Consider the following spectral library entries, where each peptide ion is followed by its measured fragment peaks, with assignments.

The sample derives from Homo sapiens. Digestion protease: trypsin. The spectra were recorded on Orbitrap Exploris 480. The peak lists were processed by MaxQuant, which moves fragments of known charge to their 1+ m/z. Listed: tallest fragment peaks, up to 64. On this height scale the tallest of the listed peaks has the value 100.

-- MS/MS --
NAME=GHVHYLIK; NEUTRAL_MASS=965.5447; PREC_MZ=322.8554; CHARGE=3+
ProductMz,height [%],ion
102.055,15.6,
110.072,16.0,imm. H
120.081,19.6,
129.103,44.9,y1-H2O+
130.087,27.5,y1-NH3+
136.076,80.7,imm. Y
143.119,8.2,
147.114,39.3,y1+
159.113,8.8,
161.093,6.3,
167.094,10.8,a2+
173.129,62.0,
175.120,20.6,
178.062,8.4,
183.114,35.3,
189.088,6.3,
195.089,22.9,b2+
195.628,13.6,
197.129,6.4,
199.182,9.3,
201.124,18.2,
202.114,33.7,
209.141,5.8,
216.112,14.6,b4++
237.134,6.1,
239.151,26.8,
242.188,6.8,y2-H2O+
245.144,23.9,
249.161,12.8,
256.178,20.5,
260.198,22.3,y2+
268.677,7.1,y4++
275.210,6.6,
277.156,10.3,
294.157,18.0,b3+
303.216,11.2,
326.707,5.6,
355.246,9.1,
373.282,15.2,y3+
385.221,9.0,
390.250,9.1,
402.714,11.4,
417.259,6.6,
431.217,26.9,b4+
484.290,21.1,
489.280,22.6,
505.274,24.7,
531.303,7.6,
536.346,16.7,y4+
546.333,9.2,
551.358,13.5,
594.279,33.9,b5+
604.307,29.7,
668.340,100.0,
673.411,14.7,y5+
679.370,22.7,a6+
691.338,66.3,
707.365,29.3,b6+
739.443,17.6,
772.473,18.0,y6+
805.436,22.7,
868.455,22.1,
894.475,7.2,
915.457,16.0,
Confidence in the match: 99%

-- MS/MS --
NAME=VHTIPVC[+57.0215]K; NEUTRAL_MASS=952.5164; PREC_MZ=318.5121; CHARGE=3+
ProductMz,height [%],ion
101.071,8.5,
102.055,13.0,
110.072,49.7,imm. H
120.081,74.7,
129.103,26.2,y1-H2O+
130.087,7.8,y1-NH3+
136.076,13.1,
147.114,15.8,y1+
166.062,6.6,
169.134,5.8,
173.093,9.2,
173.129,43.8,
175.120,31.1,
185.117,16.1,
190.127,12.6,
197.130,6.9,
201.088,7.0,
212.140,33.5,
221.104,16.4,
222.606,13.8,
237.135,19.7,b2+
239.115,6.2,
249.099,20.8,
267.110,14.1,
272.172,21.1,
280.153,15.5,
289.132,6.6,y2-H2O+
290.117,6.8,y2-NH3+
298.098,11.9,
307.145,67.5,y2+
312.181,17.7,
338.187,18.5,b3+
355.210,13.9,
368.218,19.7,
368.713,23.8,
369.225,40.1,
406.212,22.5,y3+
411.247,19.7,
422.217,17.3,
433.260,11.9,b4-H2O+
440.227,23.1,
444.204,45.7,
449.179,19.6,
451.268,13.0,b4+
467.190,7.4,
473.286,5.9,
503.266,77.8,y4+
524.334,10.9,
557.288,16.6,
559.301,8.1,
568.253,6.7,
587.293,11.2,
596.247,12.9,
614.258,7.6,
625.382,13.1,
704.359,26.9,
815.386,13.8,
833.396,6.5,
904.438,24.5,
1024.437,10.2,
1041.496,48.7,
1134.516,10.4,
1152.530,100.0,
1170.538,15.0,
Confidence in the match: 99%

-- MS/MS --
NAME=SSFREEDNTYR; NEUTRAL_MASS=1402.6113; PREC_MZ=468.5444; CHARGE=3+
ProductMz,height [%],ion
147.077,6.0,a2+
147.114,9.8,
175.072,3.6,b2+
175.120,5.2,y1+
215.140,3.0,
243.135,1.6,
246.183,3.1,
276.173,3.6,
304.166,1.1,
338.184,2.7,y2+
390.215,1.0,
417.247,1.5,
439.232,3.6,y3+
459.249,1.6,
459.743,2.0,
536.248,1.3,y4-NH3+
546.286,3.0,
553.275,3.7,y4+
578.260,7.7,
606.278,2.0,y9-H2O++
630.371,2.7,
643.308,1.3,
649.796,1.9,y10-H2O++
660.334,25.1,
663.350,1.6,
668.303,2.2,y5+
677.292,1.2,
691.344,14.0,
721.359,1.4,
762.421,4.5,
771.400,1.5,
781.369,1.9,
788.430,9.3,
790.414,12.6,
799.402,3.1,
851.355,1.9,b7+
919.494,2.6,
936.517,100.0,
1031.528,6.2,
1065.455,1.1,y8-NH3+
1082.490,2.2,y8+
1141.578,2.0,
1142.565,4.3,
1159.587,9.8,
1212.540,7.5,y9-NH3+
1229.560,22.3,y9+
1288.630,4.3,
1299.571,5.0,y10-NH3+
1316.591,11.5,y10+
1326.576,2.0,
Confidence in the match: 99%

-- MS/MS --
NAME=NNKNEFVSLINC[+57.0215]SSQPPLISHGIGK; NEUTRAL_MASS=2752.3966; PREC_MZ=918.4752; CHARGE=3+
ProductMz,height [%],ion
204.135,3.5,y2+
229.095,2.4,b2+
275.082,2.9,int. NC[+57.0215]
314.164,2.8,
374.241,3.3,y4+
511.301,2.7,y5+
577.202,1.9,
598.335,7.5,y6+
600.276,3.1,b5+
711.428,2.8,
747.345,3.8,b6+
829.388,2.5,b7-NH3+
846.414,9.5,b7+
859.418,2.2,
884.086,7.4,
900.428,4.1,
907.447,2.1,
915.439,3.4,b8-H2O+
921.557,12.0,y9+
933.451,6.4,b8+
959.480,6.6,
978.477,3.8,
1012.487,2.2,
1018.610,100.0,y10+
1028.521,4.1,b9-H2O+
1029.511,2.5,b9-NH3+
1046.532,10.3,b9+
1124.590,2.2,
1129.646,7.1,y11-NH3+
1141.594,3.6,b10-H2O+
1146.680,2.4,y11+
1159.618,10.3,b10+
1233.703,6.7,y12+
1273.655,4.6,b11+
1320.734,6.3,y13+
1433.694,3.5,b12+
1477.755,5.4,
1479.758,5.3,
1594.808,12.4,y15+
1660.790,5.1,
1669.791,7.2,
1669.807,2.0,
1707.876,2.6,y16+
1718.797,2.0,b15-NH3+
1735.826,5.1,b15+
1736.803,3.1,
1740.825,6.5,
1853.913,2.5,
1880.917,2.7,
1908.005,6.3,y18+
2000.970,3.3,
2067.032,3.0,
2072.030,2.1,
2154.144,2.9,y20+
2173.073,3.5,
2196.073,2.1,
2359.149,3.0,
2397.240,6.8,y22+
2519.165,4.9,
2524.325,3.3,
2630.241,6.7,
2647.255,78.6,
2735.389,7.2,
2752.323,73.3,
Confidence in the match: 99%